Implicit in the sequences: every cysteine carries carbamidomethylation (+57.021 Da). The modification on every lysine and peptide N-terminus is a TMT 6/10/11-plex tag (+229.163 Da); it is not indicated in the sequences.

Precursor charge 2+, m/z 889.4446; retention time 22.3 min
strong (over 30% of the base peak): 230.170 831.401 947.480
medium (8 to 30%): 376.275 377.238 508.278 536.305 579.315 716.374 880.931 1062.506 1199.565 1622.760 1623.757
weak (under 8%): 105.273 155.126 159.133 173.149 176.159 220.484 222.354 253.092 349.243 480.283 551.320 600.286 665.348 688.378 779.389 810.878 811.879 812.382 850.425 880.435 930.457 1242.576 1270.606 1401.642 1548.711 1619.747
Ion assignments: 376.275 [y1 +K]; 536.305 [y2 +C]; 665.348 [y3 +E]; 779.389 [y4 +N]; 850.425 [y5 +A]; 947.480 [y6 +P]; 1062.506 [y7 +D]; 1199.565 [y8 +H]; 600.286 [y8^2+]; 1270.606 [y9 +A]; 1401.642 [y10 +M]; 377.238 [b1 +F]; 508.278 [b2 +M]; 579.315 [b3 +A]; 716.374 [b4 +H]; 831.401 [b5 +D]; 1242.576 [b9]; 930.457 [y6-NH3]; 349.243 [a1]; 480.283 [a2]; 551.320 [a3]; 688.378 [a4]; 880.435 [precursor-H2O^2+]; 880.931 [precursor-NH3^2+]; 253.092 [HD internal]; 230.170 [tag ion]
Proposed sequence: FMAHDPANECK, 99%
Chemical formula: C71[13C]8H122N18[15N]2O22S2
Calculated monoisotopic mass: 1776.8693 Da
Mass error: +3.0 ppm
Matched intensity: 88%
Cleavages seen: 10 of 10
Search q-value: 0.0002
From protein: Small ribosomal subunit protein uS17 (rpsQ, A0A6P1ZH15)
Position in protein: 48-58
Species: Oceanidesulfovibrio marinus
Measured neutral mass: 1776.875 Da
Order not shown by the fragments: none

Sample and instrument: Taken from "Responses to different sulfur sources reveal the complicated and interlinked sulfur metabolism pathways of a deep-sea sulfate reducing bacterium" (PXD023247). The sample under study is from Oceanidesulfovibrio marinus. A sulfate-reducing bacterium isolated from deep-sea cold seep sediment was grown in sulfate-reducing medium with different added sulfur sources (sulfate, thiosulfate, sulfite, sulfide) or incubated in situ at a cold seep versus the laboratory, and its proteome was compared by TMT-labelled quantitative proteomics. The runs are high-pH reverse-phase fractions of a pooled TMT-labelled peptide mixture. The protease used was trypsin. Recorded with HCD fragmentation (instrument: Q Exactive Plus).